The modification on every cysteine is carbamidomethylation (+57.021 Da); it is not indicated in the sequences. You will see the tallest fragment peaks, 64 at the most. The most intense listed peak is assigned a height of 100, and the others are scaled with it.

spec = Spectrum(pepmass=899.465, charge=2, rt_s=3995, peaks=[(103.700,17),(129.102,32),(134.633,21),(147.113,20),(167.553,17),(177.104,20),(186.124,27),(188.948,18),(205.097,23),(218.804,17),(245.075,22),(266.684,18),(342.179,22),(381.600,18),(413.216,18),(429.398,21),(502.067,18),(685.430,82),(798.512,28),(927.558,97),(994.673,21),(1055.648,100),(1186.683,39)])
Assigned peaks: y7 at 685.430 | y8 +L at 798.512 | y9 +E at 927.558 | y10 +K at 1055.648 | y11 +M at 1186.683 | b2 +GF at 205.097 | a2 at 177.104 | internal DE at 245.075
Candidate: GFDEYMKELGVGIALR 90%
Modifications: none
Calculated mass: 1796.9131 Da
Matched intensity: 57%
Bond coverage: 6 of 15
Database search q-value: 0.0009
Species: Homo sapiens
Neutral mass: 1796.915 Da
Order not fixed by the main ion series: G1-F2, D3-Y5, G10-R16

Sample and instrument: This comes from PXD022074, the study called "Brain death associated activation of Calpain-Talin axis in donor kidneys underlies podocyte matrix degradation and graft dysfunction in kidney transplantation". Derived from Homo sapiens. The peptides result from digestion with trypsin. Spectra were acquired on Q Exactive HF.